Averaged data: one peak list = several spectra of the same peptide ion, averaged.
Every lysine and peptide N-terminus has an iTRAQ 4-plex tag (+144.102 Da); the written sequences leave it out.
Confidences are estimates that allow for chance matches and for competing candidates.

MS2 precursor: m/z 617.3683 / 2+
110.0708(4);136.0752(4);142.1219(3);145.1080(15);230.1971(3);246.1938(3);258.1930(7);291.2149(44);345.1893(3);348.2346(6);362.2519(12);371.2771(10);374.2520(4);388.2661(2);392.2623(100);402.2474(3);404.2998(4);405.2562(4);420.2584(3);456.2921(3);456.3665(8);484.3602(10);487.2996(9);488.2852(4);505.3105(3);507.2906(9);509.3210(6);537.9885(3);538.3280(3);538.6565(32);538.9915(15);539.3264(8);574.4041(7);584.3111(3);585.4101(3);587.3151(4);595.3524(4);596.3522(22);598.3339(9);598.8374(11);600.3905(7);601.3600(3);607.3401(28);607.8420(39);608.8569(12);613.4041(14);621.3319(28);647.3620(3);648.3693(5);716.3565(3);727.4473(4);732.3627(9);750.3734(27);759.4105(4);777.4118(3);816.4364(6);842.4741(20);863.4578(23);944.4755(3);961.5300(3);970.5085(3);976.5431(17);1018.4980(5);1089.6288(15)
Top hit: LLIENDTK (0.99)
Theoretical neutral mass: 1232.7220 Da | Share of listed intensity explained: 53%
Fragment assignments:
392.2623	y2
291.2149	y1
621.3319	y4
750.3734	y5
863.4578	y6
842.4741	b6
976.5431	y7
145.1080	intact tag
613.4041	b4
608.8569	precursor-NH3²⁺
371.2771	b2
484.3602	b3
507.2906	y3
732.3627	y5-H2O
456.3665	a3
258.1930	b1
374.2520	y2-H2O
727.4473	b5
230.1971	a1
585.4101	a4

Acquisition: Sample origin: Plasmodium falciparum. Fragmentation by HCD.